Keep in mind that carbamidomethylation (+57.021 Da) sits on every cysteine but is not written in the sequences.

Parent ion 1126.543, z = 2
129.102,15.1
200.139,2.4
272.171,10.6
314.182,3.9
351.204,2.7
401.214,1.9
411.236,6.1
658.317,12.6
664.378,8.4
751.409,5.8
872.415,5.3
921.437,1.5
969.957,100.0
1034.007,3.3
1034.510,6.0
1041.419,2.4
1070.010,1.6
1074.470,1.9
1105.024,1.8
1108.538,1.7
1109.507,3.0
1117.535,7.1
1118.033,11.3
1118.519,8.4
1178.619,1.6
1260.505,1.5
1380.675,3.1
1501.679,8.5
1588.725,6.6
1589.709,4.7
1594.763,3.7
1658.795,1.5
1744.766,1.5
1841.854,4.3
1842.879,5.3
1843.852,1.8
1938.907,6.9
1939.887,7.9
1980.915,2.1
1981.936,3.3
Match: GGAKPPGVSPGSSVSDVDQEEPR
Chance of being right: 99%
Competing matches: none
Mods: none | Intensity explained: 79% | Order not fixed by the main ion series: G1-A3, P6-V8, P10-V14, S15-D16, V17-D18, Q19-E20, P22-R23
Fragment assignments: 200.139 is AK internal, 272.171 is y_2, 314.182 is b_4, 351.204 is PPGV internal, 401.214 is y_3, 411.236 is b_5, 658.317 is y_5, 664.378 is b_8, 751.409 is b_9, 872.415 is y_7, 921.437 is y_18++, 969.957 is y_19++, 1034.007 is y_20++, 1034.510 is y_20++ isotope, 1074.470 is y_9, 1117.535 is prec-H2O++, 1118.033 is prec-NH3++, 1178.619 is b_14, 1380.675 is b_16, 1501.679 is y_14, 1588.725 is y_15, 1594.763 is b_18, 1841.854 is y_18, 1938.907 is y_19, 1980.915 is b_21

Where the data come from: Conditions of this sample: run type: standard. Fragmentation | HCD. Origin: chemical peptide synthesis.